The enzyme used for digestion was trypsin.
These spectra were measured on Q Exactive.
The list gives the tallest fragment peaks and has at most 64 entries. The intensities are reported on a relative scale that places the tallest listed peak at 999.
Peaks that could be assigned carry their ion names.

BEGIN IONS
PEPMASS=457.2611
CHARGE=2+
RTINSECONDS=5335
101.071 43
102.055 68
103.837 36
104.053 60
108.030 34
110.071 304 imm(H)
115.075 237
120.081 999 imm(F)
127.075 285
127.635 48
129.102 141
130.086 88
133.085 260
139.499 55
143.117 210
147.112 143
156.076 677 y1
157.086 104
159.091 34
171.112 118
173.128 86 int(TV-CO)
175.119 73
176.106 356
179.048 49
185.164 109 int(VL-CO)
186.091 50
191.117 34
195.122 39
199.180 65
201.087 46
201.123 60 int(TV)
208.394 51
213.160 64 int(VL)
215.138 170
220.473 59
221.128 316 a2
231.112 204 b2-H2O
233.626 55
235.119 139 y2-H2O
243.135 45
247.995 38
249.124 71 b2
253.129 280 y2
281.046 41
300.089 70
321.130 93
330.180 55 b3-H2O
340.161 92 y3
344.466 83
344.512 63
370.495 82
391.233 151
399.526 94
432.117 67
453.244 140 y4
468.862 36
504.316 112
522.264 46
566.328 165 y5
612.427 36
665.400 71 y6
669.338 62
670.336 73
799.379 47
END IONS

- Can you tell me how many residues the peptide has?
  8 residues long.

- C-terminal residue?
  Histidine (H).

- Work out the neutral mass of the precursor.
  912.508 Da, calculated as (m/z − 1.00728) × 2.

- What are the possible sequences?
  FTVLISPH
Reliability: near certain, 99%

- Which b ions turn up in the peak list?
  b2.